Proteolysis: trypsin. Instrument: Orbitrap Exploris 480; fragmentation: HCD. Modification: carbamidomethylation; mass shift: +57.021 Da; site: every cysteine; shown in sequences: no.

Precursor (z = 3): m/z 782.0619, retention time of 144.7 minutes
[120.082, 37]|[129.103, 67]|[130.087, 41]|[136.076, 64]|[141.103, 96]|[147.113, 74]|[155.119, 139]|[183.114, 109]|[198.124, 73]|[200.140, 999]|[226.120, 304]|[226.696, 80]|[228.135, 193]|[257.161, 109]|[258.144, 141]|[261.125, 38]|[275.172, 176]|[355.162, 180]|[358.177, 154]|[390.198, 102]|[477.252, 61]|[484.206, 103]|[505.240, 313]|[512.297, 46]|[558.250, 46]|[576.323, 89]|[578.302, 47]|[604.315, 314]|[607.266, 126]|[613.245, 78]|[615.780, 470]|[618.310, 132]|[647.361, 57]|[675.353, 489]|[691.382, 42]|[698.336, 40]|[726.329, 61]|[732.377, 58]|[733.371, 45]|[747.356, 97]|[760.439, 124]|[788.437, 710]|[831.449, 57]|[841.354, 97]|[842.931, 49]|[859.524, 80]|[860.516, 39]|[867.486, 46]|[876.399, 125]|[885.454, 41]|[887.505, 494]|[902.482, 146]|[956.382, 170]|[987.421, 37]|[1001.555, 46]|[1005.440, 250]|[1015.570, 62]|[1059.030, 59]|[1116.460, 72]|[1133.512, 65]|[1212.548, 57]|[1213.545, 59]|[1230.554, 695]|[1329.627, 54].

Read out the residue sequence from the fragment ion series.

Precursor: m/z 782.0619; charge: 3+; neutral mass: 2343.164 Da.

y ions: C-terminus first, starting mass water plus a proton (19.018):
y1 147.113: +128.095 = K
y2 275.172: +128.059 = Q
y3 390.198: +115.026 = D
y5 618.310: +228.112 = a mass that would fit D + L/I, or E + V, or M + P
y6 747.356: +129.046 = E
y7 876.399: +129.043 = E
y8 1005.440: +129.041 = E
y9 1133.512: +128.072 = Q
y10 1230.554: +97.042 = P
y11 1329.627: +99.073 = V
What is left from the last y ion to MH+: 1014.54 = a gap of unknown composition

The b series is read from the N-terminus and starts from a proton (1.007):
b2 228.135: +227.128 = a mass that would fit A + R, or L/I + N, or Q + V
b(n) 732.377: +504.242 = a gap of unknown composition
b(n) 831.449: +99.072 = V
b(n) 902.482: +71.033 = A
b(n) 1015.570: +113.088 = L/I

Reading, N- to C-terminus: <227.128><504.242>VALVPQEEE<228.112>DQK (unresolved stretches are given as masses). L stands for leucine or isoleucine, which have the same mass.

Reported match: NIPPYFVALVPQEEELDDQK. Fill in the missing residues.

Gap 227.128 -> NI (227.127)
Gap 504.242 -> PPYF (504.237)
Gap 228.112 -> LD (228.111)
The whole peptide comes to 2343.163 Da, against 2343.164 measured.

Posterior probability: 99%
Marked peaks:
147.113: y1
275.172: y2
390.198: y3
618.310: y5
747.356: y6
876.399: y7
1005.440: y8
1133.512: y9
1230.554: y10
615.780: y10^2
1329.627: y11
1059.030: y18^2
228.135: b2
732.377: b6
831.449: b7
902.482: b8
1015.570: b9
129.103: y1-18
130.087: y1-17
257.161: y2-18
258.144: y2-17
987.421: y8-18
558.250: y9-18^2
1212.548: y10-18
607.266: y10-17^2
885.454: b8-17
200.140: a2
198.124: int. PQ-28
226.120: int. PQ
261.125: int. PY
355.162: int. PQE
358.177: int. PPY
484.206: int. PQEE
578.302: int. PYFVA
604.315: int. PPYFV
675.353: int. PPYFVA
691.382: int. PYFVAL
726.329: int. PQEEEL
120.082: imm(F)
136.076: imm(Y)
1213.545: y10-18+i